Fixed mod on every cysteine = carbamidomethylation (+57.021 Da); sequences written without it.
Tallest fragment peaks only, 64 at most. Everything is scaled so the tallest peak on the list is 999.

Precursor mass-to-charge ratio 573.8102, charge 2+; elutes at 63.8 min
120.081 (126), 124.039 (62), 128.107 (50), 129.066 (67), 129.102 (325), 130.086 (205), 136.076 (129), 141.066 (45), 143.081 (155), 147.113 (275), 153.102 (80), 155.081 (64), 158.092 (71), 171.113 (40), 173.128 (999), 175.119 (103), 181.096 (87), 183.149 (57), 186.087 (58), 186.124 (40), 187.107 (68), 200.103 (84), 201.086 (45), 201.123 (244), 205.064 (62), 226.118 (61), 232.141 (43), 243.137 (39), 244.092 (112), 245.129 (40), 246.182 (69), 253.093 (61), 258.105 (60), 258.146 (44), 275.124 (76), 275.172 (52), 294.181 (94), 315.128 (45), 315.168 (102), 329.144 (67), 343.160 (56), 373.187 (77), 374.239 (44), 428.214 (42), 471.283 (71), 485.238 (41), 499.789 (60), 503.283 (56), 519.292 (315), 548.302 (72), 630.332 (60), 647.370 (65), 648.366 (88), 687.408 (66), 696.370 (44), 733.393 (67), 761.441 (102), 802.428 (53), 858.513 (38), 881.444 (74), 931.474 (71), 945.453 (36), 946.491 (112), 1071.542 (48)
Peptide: TVNALEPFQK - firm
Modified residues: none
Precursor mass error: -1.9 ppm
Intensity explained: 49%
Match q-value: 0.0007
Protein: Glutamate and aspartate transporter subunit ATP-binding component of ABC superfamily (gltL, Q1LRD8)
Protein positions: 46-55
Taxon: Cupriavidus metallidurans
Neutral mass: 1145.606 Da
Order not fixed by the main ion series: T1-V2, A4-E6, P7-F8
Identified fragments: {"imm. F": 120.08, "y1-H2O": 129.10, "y1-NH3": 130.09, "y1": 147.11, "internal NA-CO": 158.09, "a2": 173.13, "internal NA": 186.09, "b2": 201.12, "internal PF": 245.13, "y2-NH3": 258.15, "y2": 275.17, "b3": 315.17, "internal PFQ": 373.19, "internal NALE": 428.21, "y4": 519.29, "y8": 946.49}

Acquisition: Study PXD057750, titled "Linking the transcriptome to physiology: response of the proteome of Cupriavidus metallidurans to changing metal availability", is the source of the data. The sample originates from Cupriavidus metallidurans CH34. The peptides result from digestion with trypsin. Measured on Orbitrap Exploris 480 (HCD).